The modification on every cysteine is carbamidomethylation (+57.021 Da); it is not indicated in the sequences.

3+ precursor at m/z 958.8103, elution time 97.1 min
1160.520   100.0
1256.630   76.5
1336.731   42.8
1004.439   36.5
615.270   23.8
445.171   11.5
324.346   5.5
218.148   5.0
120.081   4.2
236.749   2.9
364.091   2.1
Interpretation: [+27.9949]-GFDPLGLSKPSEFVVIGVDENDQNAAK [outside chance]
Neutral mass: 2873.409 Da
Fragment matches: 218.148 (y2), 1004.439 (y9), 1160.520 (y11), 445.171 (b4), 615.270 (b6), 1256.630 (b12), 120.081 (imm(F))

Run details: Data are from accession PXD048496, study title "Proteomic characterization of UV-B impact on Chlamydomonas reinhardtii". The material is from Chlamydomonas reinhardtii. Sample details: material: cells, membrane-enriched pellet; treatment: UV-B; time: 16 h; medium: High Salt Medium. Peptides were produced with trypsin as the protease. Instrument for these spectra: Q Exactive HF.